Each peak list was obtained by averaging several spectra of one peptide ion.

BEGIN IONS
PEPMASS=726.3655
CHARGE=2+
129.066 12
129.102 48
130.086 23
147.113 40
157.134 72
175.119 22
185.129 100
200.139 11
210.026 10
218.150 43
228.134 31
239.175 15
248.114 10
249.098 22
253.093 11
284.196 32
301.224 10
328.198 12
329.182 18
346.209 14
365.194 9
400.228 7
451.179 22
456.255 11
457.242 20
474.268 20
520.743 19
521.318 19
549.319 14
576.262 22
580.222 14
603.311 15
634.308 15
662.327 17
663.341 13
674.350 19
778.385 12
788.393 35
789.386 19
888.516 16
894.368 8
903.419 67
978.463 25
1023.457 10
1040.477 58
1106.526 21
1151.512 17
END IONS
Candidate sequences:
  ALVQHNN[Deamidated]AEQQAK | fairly confident
  ALVQHN[Deamidated]NAEQQAK | doubtful
The site of the modification is ambiguous.
Bond coverage: 10 of 12; Order taken from the database: A1-L2, N6-N7
Fragment matches (top candidate): 129.102 is y1-H2O, 130.086 is y1-NH3, 147.113 is y1, 157.134 is a2, 185.129 is b2, 200.139 is y2-H2O, 218.150 is y2, 228.134 is internal-VQ, 284.196 is b3, 328.198 is y3-H2O, 329.182 is y3-NH3, 346.209 is y3, 365.194 is internal-VQH, 456.255 is y4-H2O, 457.242 is y4-NH3, 474.268 is y4, 520.743 is y9²⁺, 521.318 is a5, 549.319 is b5, 576.262 is y10-NH3²⁺, 603.311 is y5, 634.308 is y11²⁺, 674.350 is y6, 778.385 is b7, 903.419 is y8, 978.463 is b9, 1023.457 is y9-NH3, 1040.477 is y9, 1106.526 is b10, 1151.512 is y10-NH3

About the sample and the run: Sample from Escherichia coli. Frag. method: HCD.